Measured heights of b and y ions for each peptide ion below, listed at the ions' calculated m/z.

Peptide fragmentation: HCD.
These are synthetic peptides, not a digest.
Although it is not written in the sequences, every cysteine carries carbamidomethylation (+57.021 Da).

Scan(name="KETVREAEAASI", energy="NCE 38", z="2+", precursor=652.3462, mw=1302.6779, peak_list={132.102: (53, "y1"), 219.134: (100, "y2"), 258.145: (8, "b2"), 290.171: (2, "y3"), 359.193: (2, "b3"), 372.206: (1, "b6(2+)"), 407.725: (10, "b7(2+)"), 472.246: (31, "b8(2+)"), 490.251: (4, "y5"), 507.764: (41, "b9(2+)"), 543.283: (17, "b10(2+)"), 586.799: (7, "b11(2+)"), 614.362: (8, "b5"), 743.405: (6, "b6"), 814.442: (12, "b7"), 846.432: (5, "y8"), 943.484: (48, "b8"), 945.500: (5, "y9"), 1014.521: (38, "b9"), 1046.548: (23, "y10"), 1085.559: (31, "b10"), 1172.591: (7, "b11"), 1175.590: (16, "y11")})

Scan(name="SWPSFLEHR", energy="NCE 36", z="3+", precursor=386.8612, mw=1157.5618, peak_list={175.119: (73, "y1"), 274.119: (22, "b2"), 312.178: (84, "y2"), 441.220: (25, "y3"), 554.305: (48, "y4"), 701.373: (48, "y5"), 788.405: (100, "y6")})

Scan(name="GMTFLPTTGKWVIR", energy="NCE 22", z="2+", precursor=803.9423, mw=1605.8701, peak_list={175.119: (3, "y1"), 189.069: (1, "b2"), 288.203: (2, "y2"), 290.117: (5, "b3"), 437.185: (13, "b4"), 529.311: (24, "y9(2+)"), 550.269: (24, "b5"), 573.351: (2, "y4"), 585.853: (11, "y10(2+)"), 647.322: (1, "b6"), 659.388: (8, "y11(2+)"), 709.911: (13, "y12(2+)"), 748.370: (1, "b7"), 758.467: (5, "y6"), 859.515: (3, "y7"), 960.562: (3, "y8"), 1057.615: (100, "y9"), 1170.699: (7, "y10"), 1220.613: (1, "b11"), 1418.815: (3, "y12"), 1432.766: (3, "b13")})

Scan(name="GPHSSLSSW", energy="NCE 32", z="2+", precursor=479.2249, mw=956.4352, peak_list={155.081: (3, "b2"), 205.097: (100, "y1"), 292.129: (63, "y2"), 379.172: (15, "b4"), 466.204: (13, "b5"), 579.289: (24, "b6"), 666.309: (25, "y6"), 753.353: (21, "b8")})

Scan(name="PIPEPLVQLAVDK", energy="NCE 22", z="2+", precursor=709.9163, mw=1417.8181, peak_list={211.144: (17, "b2"), 437.239: (3, "b4"), 491.800: (5, "y9(2+)"), 604.848: (100, "y11(2+)"), 661.390: (2, "y12(2+)"), 982.593: (8, "y9"), 1208.688: (19, "y11")})

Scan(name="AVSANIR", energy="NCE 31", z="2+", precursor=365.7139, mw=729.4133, peak_list={171.113: (14, "b2"), 175.119: (11, "y1"), 258.145: (2, "b3"), 288.203: (2, "y2"), 402.246: (5, "y3"), 473.283: (9, "y4"), 560.315: (100, "y5"), 659.383: (3, "y6")})

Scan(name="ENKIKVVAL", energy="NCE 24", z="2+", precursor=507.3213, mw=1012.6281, peak_list={132.102: (26, "y1"), 203.139: (37, "y2"), 244.093: (6, "b2"), 302.207: (5, "y3"), 372.188: (3, "b3"), 385.779: (6, "y7(2+)"), 401.276: (2, "y4"), 406.255: (7, "b7(2+)"), 441.774: (100, "b8(2+)"), 442.800: (22, "y8(2+)"), 485.272: (5, "b4"), 529.371: (13, "y5"), 613.367: (3, "b5"), 642.455: (21, "y6"), 712.435: (7, "b6"), 770.550: (15, "y7"), 811.504: (28, "b7"), 882.541: (12, "b8")})

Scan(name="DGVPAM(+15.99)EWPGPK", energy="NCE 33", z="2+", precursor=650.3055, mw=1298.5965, peak_list={147.113: (1, "y1"), 173.056: (8, "b2"), 244.166: (5, "y2"), 272.124: (7, "b3"), 301.187: (5, "y3"), 398.240: (43, "y4"), 430.702: (2, "y7(2+)"), 466.221: (3, "y8(2+)"), 514.747: (100, "y9(2+)"), 564.281: (1, "y10(2+)"), 584.319: (13, "y5"), 713.362: (10, "y6"), 860.397: (17, "y7"), 931.434: (22, "y8"), 1028.487: (33, "y9")})

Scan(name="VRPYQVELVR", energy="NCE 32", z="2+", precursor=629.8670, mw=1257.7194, peak_list={175.119: (28, "y1"), 256.177: (28, "b2"), 387.271: (12, "y3"), 436.735: (6, "b7(2+)"), 502.282: (19, "y8(2+)"), 516.314: (3, "y4"), 580.333: (3, "y9(2+)"), 615.382: (6, "y5"), 644.352: (6, "b5"), 743.441: (12, "y6"), 872.462: (28, "b7"), 906.504: (6, "y7"), 985.547: (16, "b8"), 1003.557: (100, "y8"), 1084.615: (19, "b9")})

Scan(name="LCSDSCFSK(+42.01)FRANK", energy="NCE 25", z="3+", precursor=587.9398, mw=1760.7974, peak_list={147.113: (1, "y1"), 274.122: (14, "b2"), 520.288: (1, "y8(2+)"), 600.303: (3, "y9(2+)"), 635.362: (2, "y5"), 643.819: (11, "y10(2+)"), 701.333: (9, "y11(2+)"), 744.849: (100, "y12(2+)"), 805.468: (1, "y6"), 824.864: (44, "y13(2+)"), 892.500: (2, "y7"), 1039.568: (1, "y8")})

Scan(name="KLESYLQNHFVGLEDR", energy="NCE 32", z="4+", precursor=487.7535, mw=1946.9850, peak_list={175.119: (50, "y1"), 242.186: (7, "b2"), 266.640: (6, "y4(2+)"), 290.146: (52, "y2"), 371.229: (10, "b3"), 419.188: (100, "y3"), 443.230: (1, "y11(3+)"), 458.261: (25, "b4"), 486.749: (18, "y8(2+)"), 488.759: (1, "b8(2+)"), 532.273: (18, "y4"), 543.770: (27, "y9(2+)"), 557.288: (37, "b9(2+)"), 589.294: (87, "y5"), 607.799: (13, "y10(2+)"), 621.324: (72, "b5"), 630.822: (23, "b10(2+)"), 664.341: (16, "y11(2+)"), 680.356: (4, "b11(2+)"), 688.362: (38, "y6"), 708.867: (22, "b12(2+)"), 734.408: (9, "b6"), 745.873: (1, "y12(2+)"), 765.409: (2, "b13(2+)"), 835.431: (32, "y7"), 862.467: (4, "b7"), 972.490: (9, "y8"), 976.510: (11, "b8"), 1086.533: (5, "y9"), 1113.569: (4, "b9")})

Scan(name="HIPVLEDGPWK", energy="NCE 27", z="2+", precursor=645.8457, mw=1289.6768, peak_list={147.113: (1, "y1"), 251.150: (63, "b2"), 487.266: (9, "y4"), 520.774: (3, "y9(2+)"), 577.316: (1, "y10(2+)"), 602.293: (2, "y5"), 731.336: (1, "y6"), 804.425: (1, "b7"), 844.420: (2, "y7"), 1040.541: (100, "y9"), 1153.625: (2, "y10")})

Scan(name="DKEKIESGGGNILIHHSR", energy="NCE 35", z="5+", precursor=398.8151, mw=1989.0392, peak_list={175.119: (17, "y1"), 200.109: (9, "y3(2+)"), 244.129: (5, "b2"), 262.151: (18, "y2"), 268.638: (100, "y4(2+)"), 325.180: (45, "y5(2+)"), 373.172: (4, "b3"), 381.722: (27, "y6(2+)"), 399.210: (72, "y3"), 438.264: (3, "y7(2+)"), 444.227: (2, "b8(2+)"), 472.738: (3, "b9(2+)"), 501.267: (5, "b4"), 536.269: (21, "y4"), 558.270: (8, "b11(2+)"), 614.351: (1, "b5"), 649.353: (4, "y5"), 743.393: (2, "b6"), 1001.490: (2, "b10")})

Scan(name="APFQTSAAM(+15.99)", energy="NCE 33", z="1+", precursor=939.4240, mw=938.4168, peak_list={166.053: (25, "y1"), 169.097: (34, "b2"), 237.090: (41, "y2"), 444.224: (100, "b4"), 496.207: (28, "y5"), 545.272: (31, "b5"), 632.304: (28, "b6"), 703.341: (45, "b7")})